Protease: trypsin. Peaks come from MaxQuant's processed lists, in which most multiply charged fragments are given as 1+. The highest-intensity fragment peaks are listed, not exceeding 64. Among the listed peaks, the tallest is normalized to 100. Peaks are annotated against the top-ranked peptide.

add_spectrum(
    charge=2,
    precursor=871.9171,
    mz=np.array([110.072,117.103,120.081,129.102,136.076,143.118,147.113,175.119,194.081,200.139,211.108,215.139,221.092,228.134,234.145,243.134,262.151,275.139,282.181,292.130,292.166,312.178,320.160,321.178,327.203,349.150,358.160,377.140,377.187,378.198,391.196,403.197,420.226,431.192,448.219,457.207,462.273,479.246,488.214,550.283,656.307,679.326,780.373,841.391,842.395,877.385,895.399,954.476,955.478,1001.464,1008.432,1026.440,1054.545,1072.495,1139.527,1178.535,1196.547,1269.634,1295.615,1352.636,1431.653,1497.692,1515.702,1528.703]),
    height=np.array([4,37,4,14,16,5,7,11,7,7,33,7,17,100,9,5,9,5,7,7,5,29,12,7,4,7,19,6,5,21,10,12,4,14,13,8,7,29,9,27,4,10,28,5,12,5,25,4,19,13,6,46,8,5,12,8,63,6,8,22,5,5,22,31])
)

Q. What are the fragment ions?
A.
129.102	y1-H2O
136.076	immonium Y
147.113	y1
200.139	a2
211.108	b2-NH3
221.092	YG internal
228.134	b2
234.145	y2
292.130	QY internal
320.160	YGV internal
321.178	y3
327.203	GVGI internal
349.150	QYG internal
378.198	y4
391.196	b3
420.226	a4
431.192	b4-NH3
448.219	b4
479.246	y5
550.283	y6
679.326	y7
780.373	y8
877.385	y9-H2O
895.399	y9
1008.432	y10-H2O
1026.440	y10
1139.527	y11
1178.535	y12-H2O
1196.547	y12
1295.615	y13
1352.636	y14
1497.692	y15-H2O
1515.702	y15

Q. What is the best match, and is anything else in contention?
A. VQYGVGIMDTEATGSSK (99%)

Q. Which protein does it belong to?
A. Purple acid phosphatase (SFRICE_000475, A0A2H1V5D2, Spodoptera frugiperda), residues 483 to 499 (other genes whose proteins hold it: 2).